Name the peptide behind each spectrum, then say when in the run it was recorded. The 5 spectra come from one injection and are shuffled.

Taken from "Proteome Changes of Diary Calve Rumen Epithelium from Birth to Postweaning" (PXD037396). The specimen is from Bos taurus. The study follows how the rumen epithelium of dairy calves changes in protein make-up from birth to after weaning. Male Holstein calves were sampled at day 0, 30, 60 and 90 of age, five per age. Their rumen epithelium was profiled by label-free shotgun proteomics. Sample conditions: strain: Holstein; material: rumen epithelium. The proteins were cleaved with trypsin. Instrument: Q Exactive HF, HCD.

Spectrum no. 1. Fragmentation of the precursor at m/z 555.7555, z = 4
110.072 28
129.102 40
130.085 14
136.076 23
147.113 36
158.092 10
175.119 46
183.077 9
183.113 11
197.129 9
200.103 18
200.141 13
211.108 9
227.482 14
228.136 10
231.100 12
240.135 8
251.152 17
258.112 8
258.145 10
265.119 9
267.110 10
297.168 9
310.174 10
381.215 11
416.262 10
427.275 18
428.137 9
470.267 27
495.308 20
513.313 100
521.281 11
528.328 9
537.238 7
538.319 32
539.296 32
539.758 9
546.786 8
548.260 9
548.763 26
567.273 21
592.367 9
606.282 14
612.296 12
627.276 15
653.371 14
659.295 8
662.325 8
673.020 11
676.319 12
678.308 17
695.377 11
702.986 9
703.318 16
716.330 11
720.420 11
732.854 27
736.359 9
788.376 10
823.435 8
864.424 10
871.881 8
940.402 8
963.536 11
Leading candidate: LNLHEEEGSN(deam)GSEQKGEAYK 98%
Peaks accounted for:
129.102 y1-H2O
147.113 y1
110.072 H immonium
548.763 y10 2+
136.076 Y immonium
567.273 y5
678.308 y13 2+
703.318 y19 3+ isotope
627.276 y17 3+
606.282 y11 2+
130.085 y1-NH3
200.141 a2
381.215 y3
695.377 y6
228.136 b2
310.174 y2
702.986 y19 3+
539.758 y10-H2O 2+
736.359 b6
211.108 b2-NH3
871.881 y16 2+
940.402 y17 2+
823.435 y7
Recorded at 13.9 min

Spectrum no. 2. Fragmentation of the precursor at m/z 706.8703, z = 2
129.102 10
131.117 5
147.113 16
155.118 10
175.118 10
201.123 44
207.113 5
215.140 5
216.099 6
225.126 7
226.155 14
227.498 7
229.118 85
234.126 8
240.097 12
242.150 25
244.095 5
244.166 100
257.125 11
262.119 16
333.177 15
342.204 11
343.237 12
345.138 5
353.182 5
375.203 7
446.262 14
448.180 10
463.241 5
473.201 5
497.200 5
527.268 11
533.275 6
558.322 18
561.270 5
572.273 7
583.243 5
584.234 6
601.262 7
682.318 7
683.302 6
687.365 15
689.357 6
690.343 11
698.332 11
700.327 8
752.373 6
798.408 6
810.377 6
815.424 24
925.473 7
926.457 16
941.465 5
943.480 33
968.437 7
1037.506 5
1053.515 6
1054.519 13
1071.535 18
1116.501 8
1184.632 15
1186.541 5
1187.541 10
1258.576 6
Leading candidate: VELQQQESQVPK 99%
Peaks accounted for:
244.166 y2
229.118 b2
201.123 a2
943.480 y8
242.150 int. LQ
815.424 y7
1071.535 y9
558.322 y5
147.113 y1
926.457 y8-NH3
687.365 y6
1184.632 y10
226.155 y2-H2O
1054.519 y9-NH3
343.237 y3
527.268 y9-H2O 2+
342.204 b3
257.125 int. QQ
129.102 y1-H2O
925.473 y8-H2O
216.099 int. SQ
798.408 y7-NH3
1053.515 y9-H2O
463.241 y8-H2O 2+
473.201 int. QQES
345.138 int. QES
Recorded at 17.5 min

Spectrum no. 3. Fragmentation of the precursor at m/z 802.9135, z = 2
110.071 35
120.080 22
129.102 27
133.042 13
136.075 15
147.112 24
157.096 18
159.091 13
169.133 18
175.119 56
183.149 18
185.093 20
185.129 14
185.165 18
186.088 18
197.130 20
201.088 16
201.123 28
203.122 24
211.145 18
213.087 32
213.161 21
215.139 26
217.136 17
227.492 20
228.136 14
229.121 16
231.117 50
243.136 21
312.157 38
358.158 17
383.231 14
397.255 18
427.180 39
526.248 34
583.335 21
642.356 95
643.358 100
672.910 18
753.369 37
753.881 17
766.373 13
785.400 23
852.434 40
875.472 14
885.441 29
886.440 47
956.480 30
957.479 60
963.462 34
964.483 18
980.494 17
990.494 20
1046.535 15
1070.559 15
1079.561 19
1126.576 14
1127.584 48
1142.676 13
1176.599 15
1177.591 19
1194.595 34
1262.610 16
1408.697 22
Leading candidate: VPDVDVQGPDWHLK 90%
Peaks accounted for:
852.434 y7
427.180 int. PDVD
312.157 b3
753.369 b7
110.071 H immonium
1194.595 y10
526.248 b5
963.462 y8-NH3
129.102 y1-H2O
147.112 y1
1408.697 y12
583.335 y4
197.130 b2
1079.561 y9
169.133 a2
397.255 y3
980.494 y8
1176.599 y10-H2O
159.091 W immonium
Recorded at 49.3 min

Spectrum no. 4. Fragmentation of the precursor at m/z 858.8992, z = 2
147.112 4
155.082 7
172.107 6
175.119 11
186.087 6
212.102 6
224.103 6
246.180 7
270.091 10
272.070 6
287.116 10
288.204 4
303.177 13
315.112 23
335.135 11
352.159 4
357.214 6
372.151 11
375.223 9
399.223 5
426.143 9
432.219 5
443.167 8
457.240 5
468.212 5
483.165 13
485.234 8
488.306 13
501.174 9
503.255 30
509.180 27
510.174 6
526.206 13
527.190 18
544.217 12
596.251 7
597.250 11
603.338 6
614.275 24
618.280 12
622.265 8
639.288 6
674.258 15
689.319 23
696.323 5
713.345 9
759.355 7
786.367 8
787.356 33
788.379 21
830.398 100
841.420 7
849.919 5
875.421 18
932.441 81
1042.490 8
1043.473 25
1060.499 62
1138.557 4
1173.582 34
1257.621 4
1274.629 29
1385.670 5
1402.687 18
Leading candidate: (+26)-QC(cam)QTLQGSVADAEQR 90%
Peaks accounted for:
932.441 y9
1060.499 y10
1173.582 y11
503.255 y4
1274.629 y12
1043.473 y10-NH3
689.319 y6
315.112 b2
875.421 y8
527.190 b4-NH3
1402.687 y13
303.177 y2
526.206 b4-H2O
544.217 b4
618.280 y5
175.119 y1
287.116 a2
426.143 b3-NH3
1042.490 y10-H2O
443.167 b3
155.082 b1
186.087 int. QG
639.288 b5-H2O
432.219 y3
1385.670 y13-NH3
Recorded at 25.3 min

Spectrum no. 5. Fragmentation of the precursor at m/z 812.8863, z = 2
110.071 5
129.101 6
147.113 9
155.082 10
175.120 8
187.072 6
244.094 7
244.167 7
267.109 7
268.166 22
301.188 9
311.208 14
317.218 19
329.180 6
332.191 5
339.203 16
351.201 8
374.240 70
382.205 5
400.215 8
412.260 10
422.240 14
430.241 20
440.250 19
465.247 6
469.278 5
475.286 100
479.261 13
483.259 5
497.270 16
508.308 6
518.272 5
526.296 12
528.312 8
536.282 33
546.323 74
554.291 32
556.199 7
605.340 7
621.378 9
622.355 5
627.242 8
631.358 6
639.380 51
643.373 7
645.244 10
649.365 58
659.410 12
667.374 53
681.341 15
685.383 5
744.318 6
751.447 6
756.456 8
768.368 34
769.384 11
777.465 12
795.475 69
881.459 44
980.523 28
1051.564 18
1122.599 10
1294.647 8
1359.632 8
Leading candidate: DAGSGDAAVLSGGHPSAR 99%
Peaks accounted for:
881.459 y9
768.368 y8
980.523 y10
430.241 y4
1051.564 y11
681.341 y7
526.296 y11 2+
645.244 b8
1122.599 y12
175.120 y1
1294.647 y14
627.242 b8-H2O
244.094 b3
556.199 b7-H2O
744.318 b9
187.072 b2
110.071 H immonium
Recorded at 15.6 min